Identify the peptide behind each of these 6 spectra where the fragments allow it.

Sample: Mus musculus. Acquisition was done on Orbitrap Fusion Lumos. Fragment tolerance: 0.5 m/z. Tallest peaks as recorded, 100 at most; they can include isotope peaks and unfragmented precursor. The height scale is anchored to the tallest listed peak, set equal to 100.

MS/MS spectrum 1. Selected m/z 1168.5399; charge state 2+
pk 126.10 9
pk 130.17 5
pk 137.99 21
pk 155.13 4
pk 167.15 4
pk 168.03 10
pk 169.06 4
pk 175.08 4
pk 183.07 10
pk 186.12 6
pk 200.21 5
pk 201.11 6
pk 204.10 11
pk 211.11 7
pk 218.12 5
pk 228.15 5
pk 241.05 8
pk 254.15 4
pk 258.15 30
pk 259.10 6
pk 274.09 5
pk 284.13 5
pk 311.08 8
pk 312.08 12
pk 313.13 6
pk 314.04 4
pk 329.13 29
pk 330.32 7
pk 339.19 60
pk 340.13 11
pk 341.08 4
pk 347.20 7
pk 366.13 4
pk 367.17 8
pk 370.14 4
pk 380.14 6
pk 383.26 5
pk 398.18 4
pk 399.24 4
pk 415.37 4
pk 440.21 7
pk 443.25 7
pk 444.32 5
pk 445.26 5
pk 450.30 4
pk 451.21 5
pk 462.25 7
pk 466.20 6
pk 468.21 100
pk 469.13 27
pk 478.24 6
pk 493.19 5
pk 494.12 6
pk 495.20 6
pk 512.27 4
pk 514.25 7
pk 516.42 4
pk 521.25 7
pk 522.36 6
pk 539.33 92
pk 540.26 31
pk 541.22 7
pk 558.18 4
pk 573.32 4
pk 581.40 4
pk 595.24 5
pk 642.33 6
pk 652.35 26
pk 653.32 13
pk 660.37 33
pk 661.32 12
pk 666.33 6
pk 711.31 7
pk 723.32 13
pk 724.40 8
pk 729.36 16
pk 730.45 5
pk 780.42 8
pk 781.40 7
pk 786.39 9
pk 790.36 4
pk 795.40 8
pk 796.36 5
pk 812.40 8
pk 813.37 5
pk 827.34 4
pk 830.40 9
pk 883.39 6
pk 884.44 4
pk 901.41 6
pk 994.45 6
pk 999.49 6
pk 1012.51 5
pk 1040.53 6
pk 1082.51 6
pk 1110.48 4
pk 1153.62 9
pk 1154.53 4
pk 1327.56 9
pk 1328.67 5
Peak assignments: 218.12 y2 +AK; 347.20 y3 +E; 462.25 y4 +D; 660.37 y6 +PT; 827.34 y7 +S[+79.9663]; 211.11 b2 +[-17.0265]-QV; 339.19 b3 +Q; 468.21 b4 +E; 539.33 b5 +A; 652.35 b6 +I; 723.32 b7 +A; 780.42 b8 +G; 130.17 y1-NH3; 200.21 y2-H2O; 201.11 y2-NH3; 329.13 y3-H2O; 642.33 y6-H2O; 729.36 y7-H3PO4; 830.40 y8-H3PO4; 901.41 y9-H3PO4; 1110.48 y10-NH3; 450.30 b4-H2O; 451.21 b4-NH3; 521.25 b5-H2O; 183.07 a2; 440.21 a4; 469.13 b4 iso1; 540.26 b5 iso1; 653.32 b6 iso1; 661.32 y6 iso1; 730.45 y7-H3PO4 iso1
Top candidate: [-17.0265]-QVQEAIAGISSAAQATS[+79.9663]PTDEAK - 0.98
Mass error: +3.1 ppm
Precursor neutral mass: 2335.065 Da

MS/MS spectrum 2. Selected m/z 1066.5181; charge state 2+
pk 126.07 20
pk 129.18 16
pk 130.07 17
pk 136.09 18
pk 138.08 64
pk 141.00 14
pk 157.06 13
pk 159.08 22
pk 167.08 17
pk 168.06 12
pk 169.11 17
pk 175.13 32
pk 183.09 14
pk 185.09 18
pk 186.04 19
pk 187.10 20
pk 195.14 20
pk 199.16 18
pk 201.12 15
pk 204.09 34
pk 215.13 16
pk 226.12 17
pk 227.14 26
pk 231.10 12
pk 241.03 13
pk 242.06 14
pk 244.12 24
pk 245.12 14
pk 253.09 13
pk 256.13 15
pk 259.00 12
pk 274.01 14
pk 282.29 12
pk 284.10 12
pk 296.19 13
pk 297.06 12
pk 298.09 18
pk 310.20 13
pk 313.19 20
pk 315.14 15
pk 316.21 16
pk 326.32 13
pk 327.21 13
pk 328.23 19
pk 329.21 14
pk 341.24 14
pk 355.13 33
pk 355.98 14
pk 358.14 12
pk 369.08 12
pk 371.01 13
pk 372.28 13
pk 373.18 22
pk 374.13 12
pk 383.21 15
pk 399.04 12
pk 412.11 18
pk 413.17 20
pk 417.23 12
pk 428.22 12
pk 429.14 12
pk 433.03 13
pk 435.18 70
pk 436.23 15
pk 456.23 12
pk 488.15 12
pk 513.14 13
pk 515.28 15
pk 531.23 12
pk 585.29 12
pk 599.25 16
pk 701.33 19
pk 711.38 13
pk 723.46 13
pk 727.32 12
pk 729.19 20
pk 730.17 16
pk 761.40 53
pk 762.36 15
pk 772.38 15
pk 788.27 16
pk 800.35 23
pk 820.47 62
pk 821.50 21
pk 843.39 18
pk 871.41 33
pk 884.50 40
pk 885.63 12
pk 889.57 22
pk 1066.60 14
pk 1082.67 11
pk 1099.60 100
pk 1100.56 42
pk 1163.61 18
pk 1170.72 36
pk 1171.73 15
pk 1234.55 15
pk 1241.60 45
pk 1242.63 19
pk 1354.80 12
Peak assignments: no ion series assigned
Top candidate: unassigned
Precursor neutral mass: 2131.022 Da

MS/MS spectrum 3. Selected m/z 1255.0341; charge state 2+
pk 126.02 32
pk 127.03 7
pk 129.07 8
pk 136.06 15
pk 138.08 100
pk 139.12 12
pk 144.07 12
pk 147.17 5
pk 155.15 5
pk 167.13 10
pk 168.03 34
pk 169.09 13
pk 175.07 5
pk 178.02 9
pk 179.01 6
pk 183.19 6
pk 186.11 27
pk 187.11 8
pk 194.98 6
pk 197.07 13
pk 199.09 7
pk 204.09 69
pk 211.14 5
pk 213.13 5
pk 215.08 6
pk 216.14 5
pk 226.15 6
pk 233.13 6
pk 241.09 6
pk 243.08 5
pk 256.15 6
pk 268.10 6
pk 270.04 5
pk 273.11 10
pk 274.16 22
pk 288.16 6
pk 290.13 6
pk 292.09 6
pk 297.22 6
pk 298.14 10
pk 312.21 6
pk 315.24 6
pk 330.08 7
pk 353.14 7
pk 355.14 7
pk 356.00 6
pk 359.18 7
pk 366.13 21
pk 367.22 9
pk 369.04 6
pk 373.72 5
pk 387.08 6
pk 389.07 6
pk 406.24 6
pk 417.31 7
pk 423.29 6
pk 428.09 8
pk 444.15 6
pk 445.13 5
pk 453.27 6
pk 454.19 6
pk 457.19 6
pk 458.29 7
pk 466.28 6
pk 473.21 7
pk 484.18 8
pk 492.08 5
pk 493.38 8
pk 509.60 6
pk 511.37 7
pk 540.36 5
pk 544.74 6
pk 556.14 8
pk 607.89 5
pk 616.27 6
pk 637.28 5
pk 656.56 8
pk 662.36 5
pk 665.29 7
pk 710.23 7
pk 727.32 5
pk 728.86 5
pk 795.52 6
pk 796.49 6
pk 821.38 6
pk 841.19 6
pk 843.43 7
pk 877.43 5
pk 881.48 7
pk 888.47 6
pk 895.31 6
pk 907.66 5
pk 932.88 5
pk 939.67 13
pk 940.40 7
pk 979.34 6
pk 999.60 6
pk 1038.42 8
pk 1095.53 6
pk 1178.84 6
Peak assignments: no ion series assigned
Top candidate: not identified
Precursor neutral mass: 2508.054 Da

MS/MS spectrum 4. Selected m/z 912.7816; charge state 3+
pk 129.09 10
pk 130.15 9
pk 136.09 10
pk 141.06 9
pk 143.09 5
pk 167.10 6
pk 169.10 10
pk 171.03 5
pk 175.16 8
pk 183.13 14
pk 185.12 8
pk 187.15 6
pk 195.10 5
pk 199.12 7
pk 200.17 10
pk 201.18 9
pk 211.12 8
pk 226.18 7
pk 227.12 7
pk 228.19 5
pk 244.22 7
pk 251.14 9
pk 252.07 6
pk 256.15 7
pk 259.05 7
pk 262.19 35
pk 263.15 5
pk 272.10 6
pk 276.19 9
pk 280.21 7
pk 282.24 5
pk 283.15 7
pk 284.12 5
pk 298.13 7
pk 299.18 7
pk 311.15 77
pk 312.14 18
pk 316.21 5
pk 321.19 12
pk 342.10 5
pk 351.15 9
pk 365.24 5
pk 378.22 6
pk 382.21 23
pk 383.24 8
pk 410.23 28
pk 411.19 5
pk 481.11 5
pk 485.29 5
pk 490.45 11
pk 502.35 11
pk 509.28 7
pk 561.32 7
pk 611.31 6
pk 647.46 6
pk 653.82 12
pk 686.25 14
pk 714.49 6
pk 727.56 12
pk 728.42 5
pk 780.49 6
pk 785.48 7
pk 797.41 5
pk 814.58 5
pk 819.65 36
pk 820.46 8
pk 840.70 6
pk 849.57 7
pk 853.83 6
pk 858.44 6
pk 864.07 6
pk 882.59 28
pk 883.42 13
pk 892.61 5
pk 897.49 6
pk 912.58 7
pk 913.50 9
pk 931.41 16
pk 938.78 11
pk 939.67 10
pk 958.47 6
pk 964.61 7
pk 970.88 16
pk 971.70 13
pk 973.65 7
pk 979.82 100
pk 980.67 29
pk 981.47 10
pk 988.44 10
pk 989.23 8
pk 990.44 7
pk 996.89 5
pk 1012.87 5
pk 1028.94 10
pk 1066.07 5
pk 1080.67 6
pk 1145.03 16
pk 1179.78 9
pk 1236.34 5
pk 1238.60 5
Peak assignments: 175.16 y1 +R; 262.19 y2 +S; 561.32 y5 +ALD; 973.65 y9; 727.56 y13²⁺; 819.65 y15²⁺ +PS; 1028.94 y19²⁺; 686.25 y19³⁺; 183.13 b2 +[-17.0265]-QA; 311.15 b3 +Q; 410.23 b4 +V; 509.28 b5 +V; 244.22 y2-H2O; 283.15 a3; 382.21 a4; 882.59 b17²⁺ or y17-H3PO4²⁺; 931.41 y17²⁺ or b18²⁺; 979.82 y18²⁺ or y19-H3PO4²⁺; 411.19 b4 iso1
Top candidate: [-17.0265]-QAQVVGDPPGS[+79.9663]PSPVQRPTTLALDSR - 0.90 / [-17.0265]-QAQVVGDPPGSPS[+79.9663]PVQRPTTLALDSR - 0.05
The fragments leave the site open.
Mass error: -1.8 ppm
Precursor neutral mass: 2735.323 Da

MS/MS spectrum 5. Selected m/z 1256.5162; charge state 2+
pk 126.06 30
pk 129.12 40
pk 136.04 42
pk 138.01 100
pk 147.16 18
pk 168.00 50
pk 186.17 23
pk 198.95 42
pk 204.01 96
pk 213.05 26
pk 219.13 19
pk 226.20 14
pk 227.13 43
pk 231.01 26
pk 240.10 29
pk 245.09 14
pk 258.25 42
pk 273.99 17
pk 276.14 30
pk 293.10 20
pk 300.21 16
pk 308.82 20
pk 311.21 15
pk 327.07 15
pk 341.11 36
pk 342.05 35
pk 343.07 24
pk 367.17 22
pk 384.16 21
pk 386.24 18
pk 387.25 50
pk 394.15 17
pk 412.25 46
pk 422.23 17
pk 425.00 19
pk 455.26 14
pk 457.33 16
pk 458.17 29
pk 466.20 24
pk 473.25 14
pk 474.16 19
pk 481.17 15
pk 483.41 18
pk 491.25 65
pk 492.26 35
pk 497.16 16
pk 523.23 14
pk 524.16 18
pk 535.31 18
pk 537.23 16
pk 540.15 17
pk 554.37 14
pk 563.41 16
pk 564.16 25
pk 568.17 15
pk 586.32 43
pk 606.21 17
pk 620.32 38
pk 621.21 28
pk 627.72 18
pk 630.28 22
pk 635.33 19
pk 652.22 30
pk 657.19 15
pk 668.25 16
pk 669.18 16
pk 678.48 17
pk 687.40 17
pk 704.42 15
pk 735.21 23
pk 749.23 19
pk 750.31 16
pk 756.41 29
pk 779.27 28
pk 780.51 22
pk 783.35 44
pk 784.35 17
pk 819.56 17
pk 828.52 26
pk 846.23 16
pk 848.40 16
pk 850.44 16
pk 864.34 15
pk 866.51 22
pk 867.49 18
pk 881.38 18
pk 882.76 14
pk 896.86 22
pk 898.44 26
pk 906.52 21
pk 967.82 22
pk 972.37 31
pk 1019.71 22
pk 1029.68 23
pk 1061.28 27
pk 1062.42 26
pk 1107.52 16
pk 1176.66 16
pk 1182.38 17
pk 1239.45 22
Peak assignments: 147.16 y1 +K; 276.14 y2 +E; 491.25 y4 +SQ; 620.32 y5 +E; 783.35 y6 +Y; 898.44 y7 +D; 240.10 b2 +[-17.0265]-QK; 466.20 b4 +PE; 779.27 b8; 866.51 b9 +S; 129.12 y1-H2O; 386.24 y3-H2O; 473.25 y4-H2O; 881.38 y7-NH3; 704.42 b7-H2O; 848.40 b9-H2O; 136.04 imm. Y; 784.35 y6 iso1
Top candidate: [-17.0265]-QKPENAAGSPDEEDYDYESQEK - 0.99
Mass error: -0.8 ppm
Precursor neutral mass: 2511.018 Da

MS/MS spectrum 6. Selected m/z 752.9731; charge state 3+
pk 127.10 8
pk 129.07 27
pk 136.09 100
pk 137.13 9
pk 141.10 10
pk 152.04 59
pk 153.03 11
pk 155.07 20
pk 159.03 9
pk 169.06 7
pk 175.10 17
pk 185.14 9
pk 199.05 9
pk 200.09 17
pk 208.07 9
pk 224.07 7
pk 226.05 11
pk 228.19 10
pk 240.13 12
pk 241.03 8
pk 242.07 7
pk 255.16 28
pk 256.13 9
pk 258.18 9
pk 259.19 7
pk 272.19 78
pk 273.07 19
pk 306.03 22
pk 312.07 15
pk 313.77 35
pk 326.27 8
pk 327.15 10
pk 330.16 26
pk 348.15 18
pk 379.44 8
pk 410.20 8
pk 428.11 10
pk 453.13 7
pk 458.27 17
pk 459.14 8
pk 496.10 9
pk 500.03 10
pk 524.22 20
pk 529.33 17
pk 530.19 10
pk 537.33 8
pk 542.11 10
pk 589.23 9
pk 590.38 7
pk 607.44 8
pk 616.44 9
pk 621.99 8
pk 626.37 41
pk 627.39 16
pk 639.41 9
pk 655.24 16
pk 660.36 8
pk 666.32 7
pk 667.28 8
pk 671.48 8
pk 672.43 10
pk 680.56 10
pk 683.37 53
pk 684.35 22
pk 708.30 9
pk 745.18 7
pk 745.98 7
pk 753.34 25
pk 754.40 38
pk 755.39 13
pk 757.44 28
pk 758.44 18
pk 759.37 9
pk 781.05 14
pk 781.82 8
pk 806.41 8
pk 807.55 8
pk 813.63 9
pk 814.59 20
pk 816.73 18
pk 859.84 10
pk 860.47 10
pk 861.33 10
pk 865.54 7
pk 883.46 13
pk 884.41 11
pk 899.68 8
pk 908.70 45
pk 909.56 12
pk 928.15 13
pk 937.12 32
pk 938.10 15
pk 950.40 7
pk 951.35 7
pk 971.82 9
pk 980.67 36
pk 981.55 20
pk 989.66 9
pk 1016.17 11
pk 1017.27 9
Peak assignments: no ion series assigned
Top candidate: unidentified
Precursor neutral mass: 2255.897 Da